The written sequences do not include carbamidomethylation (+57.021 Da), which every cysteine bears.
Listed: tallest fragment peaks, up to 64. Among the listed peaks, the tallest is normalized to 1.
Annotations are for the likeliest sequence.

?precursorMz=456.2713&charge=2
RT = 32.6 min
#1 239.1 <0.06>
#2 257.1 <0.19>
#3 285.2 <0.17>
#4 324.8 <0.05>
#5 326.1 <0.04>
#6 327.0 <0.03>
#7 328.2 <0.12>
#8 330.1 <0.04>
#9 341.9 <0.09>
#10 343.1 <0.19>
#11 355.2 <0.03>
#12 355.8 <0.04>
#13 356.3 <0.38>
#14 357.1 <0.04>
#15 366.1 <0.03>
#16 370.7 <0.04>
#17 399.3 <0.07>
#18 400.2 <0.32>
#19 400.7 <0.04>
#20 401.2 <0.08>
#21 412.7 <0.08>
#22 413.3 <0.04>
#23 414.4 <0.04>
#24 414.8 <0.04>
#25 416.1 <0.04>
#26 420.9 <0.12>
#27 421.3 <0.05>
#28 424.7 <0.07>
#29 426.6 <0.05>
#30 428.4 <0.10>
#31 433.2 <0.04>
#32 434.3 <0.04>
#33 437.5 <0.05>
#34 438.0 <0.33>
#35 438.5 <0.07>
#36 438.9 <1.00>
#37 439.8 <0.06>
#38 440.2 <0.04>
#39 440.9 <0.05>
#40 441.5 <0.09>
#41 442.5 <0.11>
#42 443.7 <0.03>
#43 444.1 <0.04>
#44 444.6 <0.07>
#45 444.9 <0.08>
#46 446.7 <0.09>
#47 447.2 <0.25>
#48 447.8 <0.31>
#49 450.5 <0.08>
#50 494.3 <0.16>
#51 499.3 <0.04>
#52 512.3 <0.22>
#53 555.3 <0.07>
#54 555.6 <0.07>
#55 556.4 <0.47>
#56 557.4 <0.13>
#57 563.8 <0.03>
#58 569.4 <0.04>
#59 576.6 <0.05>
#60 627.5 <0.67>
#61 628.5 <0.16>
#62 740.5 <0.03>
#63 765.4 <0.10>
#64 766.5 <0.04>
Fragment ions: 627.5 y7; 556.4 y6; 356.3 b5; 400.2 y4; 447.2 precursor-H2O++; 512.3 b7; 257.1 a4; 343.1 y3; 285.2 b4; 494.3 b7-H2O; 628.5 y7 iso1; 557.4 y6 iso1; 328.2 a5; 765.4 b10; 357.1 b5 iso1; 569.4 b8; 499.3 y5; 766.5 b10 iso1; 413.3 b6; 740.5 y8
Best candidate: GGGLAGVGPVK
Reliability: high, 99%
Other candidates: none
Modifications: none | Molecular formula: C40H70N12O12 | Cleavages seen: 7 of 10 | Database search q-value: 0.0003 | Measured neutral mass: 910.528 Da | Order not fixed by the main ion series: P9-V10

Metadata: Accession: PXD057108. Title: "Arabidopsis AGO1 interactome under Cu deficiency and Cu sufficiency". Sample origin: Arabidopsis thaliana. Seedlings grown 12 days on Cu-sufficient or Cu-deficient plates; TST-AGO1 complexes purified on Strep-Tactin XT; short SDS-PAGE, in-gel trypsin digestion, C18 desalting; nanoLC C18 60 min gradient, Orbitrap Fusion positive DDA Top50 with CID ion-trap MS/MS. Sample conditions: strain: Col-0; material: seedlings; time: 12 days growth; extract: Strep-Tactin affinity purification of TST-AGO1 complexes. The protease used was trypsin. The spectra come from Orbitrap Fusion, and fragmentation was by CID. Low-resolution MS/MS; allow 0.5 m/z on fragment masses.